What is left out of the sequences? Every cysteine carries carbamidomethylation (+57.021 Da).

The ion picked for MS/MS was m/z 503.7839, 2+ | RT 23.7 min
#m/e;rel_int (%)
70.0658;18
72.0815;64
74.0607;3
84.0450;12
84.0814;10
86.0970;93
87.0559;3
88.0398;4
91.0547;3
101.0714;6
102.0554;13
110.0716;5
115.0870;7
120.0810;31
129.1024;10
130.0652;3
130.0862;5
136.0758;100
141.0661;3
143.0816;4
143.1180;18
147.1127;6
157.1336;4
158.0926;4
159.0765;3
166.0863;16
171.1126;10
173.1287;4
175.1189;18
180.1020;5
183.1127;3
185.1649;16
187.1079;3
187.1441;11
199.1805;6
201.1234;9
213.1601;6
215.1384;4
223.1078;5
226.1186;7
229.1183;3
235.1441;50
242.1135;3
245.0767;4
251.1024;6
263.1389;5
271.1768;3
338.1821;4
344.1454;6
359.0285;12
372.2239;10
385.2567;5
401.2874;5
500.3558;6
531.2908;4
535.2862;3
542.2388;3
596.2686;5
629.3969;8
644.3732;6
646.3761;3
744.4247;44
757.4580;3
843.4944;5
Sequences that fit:
1. YVDEVIIR - 99%
Chemical formula: C46H75N11O14
Theoretical neutral mass: 1005.5495 Da
Explained intensity: 63%
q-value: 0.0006
Neutral mass: 1005.553 Da
Order taken from the database: none
Peak annotations: 136.0758 [imm. Y]; 86.0970 [imm. L/I]; 72.0815 [imm. V]; 235.1441 [a2]; 744.4247 [y6]; 175.1189 [y1]; 185.1649 [internal VI-CO]; 102.0554 [imm. E]; 84.0450 [imm. E-H2O]; 201.1234 [internal EV-CO]; 629.3969 [y5]; 344.1454 [internal VDE]; 500.3558 [y4]; 213.1601 [internal VI]; 263.1389 [b2]; 843.4944 [y7]; 401.2874 [y3]; 245.0767 [internal DE]; 88.0398 [imm. D]; 158.0926 [y1-NH3]; 229.1183 [internal EV]; 271.1768 [y2-NH3]

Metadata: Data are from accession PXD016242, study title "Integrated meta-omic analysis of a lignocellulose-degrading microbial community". The digest was prepared with trypsin. Instrument: Q Exactive (fragmentation by HCD).